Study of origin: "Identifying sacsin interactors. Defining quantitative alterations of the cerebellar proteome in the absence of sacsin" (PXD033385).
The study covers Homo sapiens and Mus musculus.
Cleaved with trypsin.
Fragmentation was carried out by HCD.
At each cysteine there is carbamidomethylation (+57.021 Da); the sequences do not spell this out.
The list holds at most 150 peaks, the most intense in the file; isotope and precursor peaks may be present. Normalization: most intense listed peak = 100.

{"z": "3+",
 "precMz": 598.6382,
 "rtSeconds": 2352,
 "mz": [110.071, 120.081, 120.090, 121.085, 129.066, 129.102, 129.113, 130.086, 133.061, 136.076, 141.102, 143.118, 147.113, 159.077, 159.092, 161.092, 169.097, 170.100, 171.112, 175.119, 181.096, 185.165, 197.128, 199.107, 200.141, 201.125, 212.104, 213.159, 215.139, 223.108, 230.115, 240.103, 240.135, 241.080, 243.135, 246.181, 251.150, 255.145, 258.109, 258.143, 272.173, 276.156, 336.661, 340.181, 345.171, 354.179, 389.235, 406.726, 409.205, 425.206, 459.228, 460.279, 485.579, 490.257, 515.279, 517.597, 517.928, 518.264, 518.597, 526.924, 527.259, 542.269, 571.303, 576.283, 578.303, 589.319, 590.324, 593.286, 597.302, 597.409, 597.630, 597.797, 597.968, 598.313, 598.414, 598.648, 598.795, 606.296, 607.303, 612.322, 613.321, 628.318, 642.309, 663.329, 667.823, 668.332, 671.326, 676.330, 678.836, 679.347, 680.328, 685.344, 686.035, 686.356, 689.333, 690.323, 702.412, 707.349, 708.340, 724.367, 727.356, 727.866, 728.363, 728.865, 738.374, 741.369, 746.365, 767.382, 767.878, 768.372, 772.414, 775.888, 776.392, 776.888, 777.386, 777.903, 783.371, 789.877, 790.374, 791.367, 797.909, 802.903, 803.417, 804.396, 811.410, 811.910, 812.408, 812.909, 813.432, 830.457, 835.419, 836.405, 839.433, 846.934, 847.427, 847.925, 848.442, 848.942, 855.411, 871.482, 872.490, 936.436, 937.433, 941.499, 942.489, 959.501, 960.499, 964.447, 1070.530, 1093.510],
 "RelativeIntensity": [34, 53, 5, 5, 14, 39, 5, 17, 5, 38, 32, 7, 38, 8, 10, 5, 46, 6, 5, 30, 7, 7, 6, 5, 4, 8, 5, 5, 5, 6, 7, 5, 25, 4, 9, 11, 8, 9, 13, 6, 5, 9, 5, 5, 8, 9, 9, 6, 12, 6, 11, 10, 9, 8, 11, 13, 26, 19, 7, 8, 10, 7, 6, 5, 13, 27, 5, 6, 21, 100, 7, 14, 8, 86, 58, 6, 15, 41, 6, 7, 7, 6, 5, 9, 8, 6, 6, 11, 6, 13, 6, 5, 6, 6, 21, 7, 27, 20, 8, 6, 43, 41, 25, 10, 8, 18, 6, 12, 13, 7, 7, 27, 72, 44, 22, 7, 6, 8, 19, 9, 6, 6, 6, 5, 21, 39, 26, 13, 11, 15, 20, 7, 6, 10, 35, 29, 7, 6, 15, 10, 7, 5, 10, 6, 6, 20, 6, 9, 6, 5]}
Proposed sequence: NRTSFTQEQIEALEK (prob. 0.99)
Elemental formula: C76H124N22O28; Theoretical neutral mass: 1792.8955 Da; Matched intensity: 25%; Bonds covered: 11 of 14; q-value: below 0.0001; Neutral mass: 1792.893 Da
What each peak is: y1+ at 147.113; y2+ at 276.156; y3+ at 389.235; y4+ at 460.279; y5+ at 589.319; y6+ at 702.412; y7+ at 830.457; y8+ at 959.501; b4+ at 459.228; b5+ at 606.296; b6+ at 707.349; b6++ at 354.179; b7+ at 835.419; b8+ at 964.447; b11++ at 667.823; y1-H2O+ at 129.102; y1-NH3+ at 130.086; y2-H2O+ at 258.143; y5-H2O+ at 571.303; y7-NH3+ at 813.432; y7-H2O++ at 406.726; y8-H2O+ at 941.499; y8-NH3+ at 942.489; y9-NH3+ at 1070.530; b6-H2O+ at 689.333; b6-NH3+ at 690.323; b6-H2O++ at 345.171; b7-H2O++ at 409.205; a5+ at 578.303; a6+ at 679.347; F immonium at 120.081; R immonium at 129.113; F immonium isotope at 121.085; y5+ isotope at 590.324; b5+ isotope at 607.303; y8+ isotope at 960.499